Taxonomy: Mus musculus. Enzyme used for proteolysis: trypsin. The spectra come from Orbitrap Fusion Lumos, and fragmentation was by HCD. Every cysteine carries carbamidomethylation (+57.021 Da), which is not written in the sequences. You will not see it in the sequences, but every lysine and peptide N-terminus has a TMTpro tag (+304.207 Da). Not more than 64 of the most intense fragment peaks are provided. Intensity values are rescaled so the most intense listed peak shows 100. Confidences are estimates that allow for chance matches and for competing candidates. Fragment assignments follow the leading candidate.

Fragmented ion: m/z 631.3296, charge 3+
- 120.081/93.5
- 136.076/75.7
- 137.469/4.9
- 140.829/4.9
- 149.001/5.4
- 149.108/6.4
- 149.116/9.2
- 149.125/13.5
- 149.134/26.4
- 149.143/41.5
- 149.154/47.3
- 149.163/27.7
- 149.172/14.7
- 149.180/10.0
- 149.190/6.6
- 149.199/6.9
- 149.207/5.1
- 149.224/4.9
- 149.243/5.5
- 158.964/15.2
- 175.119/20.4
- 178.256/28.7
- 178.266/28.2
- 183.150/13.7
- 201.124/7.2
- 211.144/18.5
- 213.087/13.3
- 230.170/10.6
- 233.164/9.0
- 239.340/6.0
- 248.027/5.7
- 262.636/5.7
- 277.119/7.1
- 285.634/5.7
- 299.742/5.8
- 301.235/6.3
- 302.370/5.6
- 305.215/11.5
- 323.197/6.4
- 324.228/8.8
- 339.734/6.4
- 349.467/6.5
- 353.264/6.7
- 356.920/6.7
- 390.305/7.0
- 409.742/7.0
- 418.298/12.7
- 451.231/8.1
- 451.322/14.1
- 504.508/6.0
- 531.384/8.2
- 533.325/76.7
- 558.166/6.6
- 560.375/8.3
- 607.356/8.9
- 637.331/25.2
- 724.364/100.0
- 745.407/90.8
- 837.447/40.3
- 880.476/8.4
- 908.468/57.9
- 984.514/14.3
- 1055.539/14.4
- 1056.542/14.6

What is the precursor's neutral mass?
Evaluating 3 × (m/z − 1.00728) gives 1890.967 Da.

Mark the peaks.
imm F = 120.081 | imm Y = 136.076 | y1 = 175.119 | int(IS) = 201.124 | int(DP) = 213.087 | int(FE) = 277.119 | tag ion = 305.215 | a1 = 390.305 | b1 = 418.298 | y3 = 451.231 | b2 = 533.325 | y5 = 637.331 | y6 = 724.364 | b4 = 745.407 | y7 = 837.447 | a5 = 880.476 | b5 = 908.468 | y8 = 984.514 | b6 = 1055.539 | b6 isotope = 1056.542

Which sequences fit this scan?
{"LDPDYFISSVFER": "very high"}

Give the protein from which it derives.
E3 ubiquitin-protein ligase UBR3 (Ubr3, Q5U430), residues 723 to 735.

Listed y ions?
y1, y3, y5, y6, y7 and y8.